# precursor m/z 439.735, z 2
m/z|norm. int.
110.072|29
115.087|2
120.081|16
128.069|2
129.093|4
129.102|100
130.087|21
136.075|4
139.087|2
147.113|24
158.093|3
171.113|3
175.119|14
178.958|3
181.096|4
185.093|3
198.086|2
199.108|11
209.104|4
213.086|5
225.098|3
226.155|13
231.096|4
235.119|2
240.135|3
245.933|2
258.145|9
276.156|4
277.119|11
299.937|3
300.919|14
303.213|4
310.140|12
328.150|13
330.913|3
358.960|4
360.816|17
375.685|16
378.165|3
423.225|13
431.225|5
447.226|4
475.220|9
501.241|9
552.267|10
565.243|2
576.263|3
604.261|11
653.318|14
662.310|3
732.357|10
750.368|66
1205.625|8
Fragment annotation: 147.11 (y1 +K); 276.16 (y2 +E); 423.23 (y3 +F); 552.27 (y4 +E); 653.32 (y5 +T); 750.37 (y6 +P); 375.69 (y6²⁺); 226.16 (b2 +KP); 732.36 (b6); 129.10 (y1-H2O); 130.09 (y1-NH3); 258.15 (y2-H2O); 431.23 (p-NH3²⁺); 310.14 (internal PTE-H2O); 328.15 (internal PTE); 378.17 (internal TEF); 475.22 (internal PTEF); 604.26 (internal PTEFE); 120.08 (imm. F)
Putative IDs:
#1 KPTEFEK - 99%
Chemical formula: C40H63N9O13 | Calculated mass: 877.4545 Da | Backbone bonds with an ion: 6 of 6 | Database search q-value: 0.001 | Neutral mass: 877.455 Da | Order taken from the database: none

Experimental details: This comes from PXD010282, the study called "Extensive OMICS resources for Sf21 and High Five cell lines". The study's record names Spodoptera frugiperda and Trichoplusia ni. Sample details: strain: Sf21; material: cells; extract: tryptic peptides, high pH reversed-phase prefractionated; method: MaxQuant Andromeda peak list, HCD FTMS. Digestion was done with trypsin. Processing: isotope clusters collapsed and converted to charge 1; other peaks left as measured.